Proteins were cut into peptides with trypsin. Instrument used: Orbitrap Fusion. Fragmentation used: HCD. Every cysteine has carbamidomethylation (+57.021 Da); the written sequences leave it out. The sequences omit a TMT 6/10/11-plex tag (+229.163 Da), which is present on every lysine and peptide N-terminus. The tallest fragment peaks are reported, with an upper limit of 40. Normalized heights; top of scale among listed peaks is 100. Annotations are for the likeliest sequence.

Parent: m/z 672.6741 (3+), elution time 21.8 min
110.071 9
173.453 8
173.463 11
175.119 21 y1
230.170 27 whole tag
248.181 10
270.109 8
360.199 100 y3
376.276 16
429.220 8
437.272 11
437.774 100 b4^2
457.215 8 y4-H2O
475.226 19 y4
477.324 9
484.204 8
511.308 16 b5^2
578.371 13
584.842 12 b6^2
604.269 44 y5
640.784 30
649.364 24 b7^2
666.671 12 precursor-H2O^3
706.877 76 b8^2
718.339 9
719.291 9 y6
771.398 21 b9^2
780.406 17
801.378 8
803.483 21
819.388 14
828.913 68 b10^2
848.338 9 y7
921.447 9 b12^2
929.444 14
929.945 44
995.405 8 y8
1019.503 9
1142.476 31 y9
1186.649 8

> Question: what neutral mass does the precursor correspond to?
Result 2015.000 Da; calc: (m/z − 1.00728) × 3.

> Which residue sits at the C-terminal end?
Arginine, written R.

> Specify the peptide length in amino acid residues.
Its length is 13 residues.

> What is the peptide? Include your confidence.
1) TKADFFEDEN[Deamidated]GQR 99%

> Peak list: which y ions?
y1, y3, y4, y5, y6, y7, y8 and y9.

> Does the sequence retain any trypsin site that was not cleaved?
Yes; the enzyme missed 1, after K2.